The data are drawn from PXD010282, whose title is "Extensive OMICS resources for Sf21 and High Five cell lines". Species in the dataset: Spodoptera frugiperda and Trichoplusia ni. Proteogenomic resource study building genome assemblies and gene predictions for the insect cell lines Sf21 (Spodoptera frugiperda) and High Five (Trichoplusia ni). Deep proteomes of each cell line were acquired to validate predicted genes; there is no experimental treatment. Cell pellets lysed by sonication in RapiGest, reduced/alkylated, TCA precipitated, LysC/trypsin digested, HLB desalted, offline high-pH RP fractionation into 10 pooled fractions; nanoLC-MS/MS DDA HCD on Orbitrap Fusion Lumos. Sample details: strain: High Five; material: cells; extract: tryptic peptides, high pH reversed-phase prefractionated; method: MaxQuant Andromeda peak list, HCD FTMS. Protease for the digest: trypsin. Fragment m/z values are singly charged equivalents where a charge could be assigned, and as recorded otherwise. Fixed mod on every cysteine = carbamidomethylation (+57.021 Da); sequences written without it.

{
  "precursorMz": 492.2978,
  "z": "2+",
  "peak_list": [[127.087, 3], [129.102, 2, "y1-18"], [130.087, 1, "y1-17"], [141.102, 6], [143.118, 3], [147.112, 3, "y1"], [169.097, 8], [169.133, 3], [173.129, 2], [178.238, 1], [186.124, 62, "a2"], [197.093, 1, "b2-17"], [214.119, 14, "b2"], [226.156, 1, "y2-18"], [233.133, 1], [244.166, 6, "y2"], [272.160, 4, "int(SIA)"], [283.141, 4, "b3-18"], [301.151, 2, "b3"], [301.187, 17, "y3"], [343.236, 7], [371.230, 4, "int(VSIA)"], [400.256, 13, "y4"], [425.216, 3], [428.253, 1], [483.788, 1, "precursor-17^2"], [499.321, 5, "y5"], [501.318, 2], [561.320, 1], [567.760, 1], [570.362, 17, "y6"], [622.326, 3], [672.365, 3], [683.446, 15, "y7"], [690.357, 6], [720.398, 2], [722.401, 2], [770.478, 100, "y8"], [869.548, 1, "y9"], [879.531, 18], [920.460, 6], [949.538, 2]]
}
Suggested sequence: NVSIAVVGPK [almost certain]
PTMs: none
Formula: C44H78N12O13
Intensity explained: 77%
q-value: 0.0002
From protein: Proteasome subunit alpha type (LOC113499985, A0A7E5W881)
Taxon: Trichoplusia ni
Residues whose order the peaks leave open: none